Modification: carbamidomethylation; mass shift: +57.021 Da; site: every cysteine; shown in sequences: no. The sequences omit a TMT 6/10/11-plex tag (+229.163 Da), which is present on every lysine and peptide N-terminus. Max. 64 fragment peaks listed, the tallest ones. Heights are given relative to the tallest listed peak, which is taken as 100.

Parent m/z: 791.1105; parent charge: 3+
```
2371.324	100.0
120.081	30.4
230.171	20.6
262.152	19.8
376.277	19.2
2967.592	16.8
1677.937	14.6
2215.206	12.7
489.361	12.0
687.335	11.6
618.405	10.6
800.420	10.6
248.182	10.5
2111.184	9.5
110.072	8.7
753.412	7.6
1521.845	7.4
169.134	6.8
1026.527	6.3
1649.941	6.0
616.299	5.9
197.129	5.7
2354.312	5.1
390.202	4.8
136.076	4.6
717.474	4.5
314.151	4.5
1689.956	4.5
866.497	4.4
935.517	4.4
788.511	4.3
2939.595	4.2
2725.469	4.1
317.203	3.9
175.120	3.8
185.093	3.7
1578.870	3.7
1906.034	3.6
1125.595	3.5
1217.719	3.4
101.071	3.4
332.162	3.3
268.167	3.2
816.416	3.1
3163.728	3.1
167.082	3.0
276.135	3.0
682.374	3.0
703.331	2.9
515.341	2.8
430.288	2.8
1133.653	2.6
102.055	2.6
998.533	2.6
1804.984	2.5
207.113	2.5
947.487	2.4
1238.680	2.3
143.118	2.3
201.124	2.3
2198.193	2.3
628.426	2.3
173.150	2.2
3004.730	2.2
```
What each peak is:
- y1 +R, 175.120
- y2 +S, 262.152
- y8, 1133.653
- y13, 1689.956
- y14 +D, 1804.984
- b1 +S, 317.203
- b2 +L, 430.288
- b4 +HD, 682.374
- b5 +A, 753.412
- b6 +L, 866.497
- b7 +C, 1026.527
- b8 +V, 1125.595
- b9 +L, 1238.680
- a7, 998.533
- p, 2371.324
- imm. Q, 101.071
- imm. H, 110.072
- cleaved tag, 230.171
Candidates, best first:
* SLHDALCVLAQTVKDSR (prob. 0.99)
Elemental formula: C96[13C]8H177N27[15N]2O31S; Monoisotopic mass: 2370.3095 Da; Explained intensity: 41%; Protein match: T-complex protein 1 subunit beta (CCT2, P78371); Protein positions: 389-405; Measured neutral mass: 2370.310 Da

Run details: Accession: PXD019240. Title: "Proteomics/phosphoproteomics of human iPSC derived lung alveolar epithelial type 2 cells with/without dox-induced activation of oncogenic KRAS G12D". Organism(s): Homo sapiens. The sample: strain: iPSC line with NKX2-1 GFP and SFTPC tdTomato reporters; material: iPSC-derived alveolar epithelial type 2 cells; genotype: doxycycline-inducible KRAS G12D in AAVS1; extract: whole proteome; tmt mix: doxycycline vs vehicle. Proteins were proteolysed with trypsin. MS used: Q Exactive HF-X. Note that fragments of known charge are reported as if singly charged.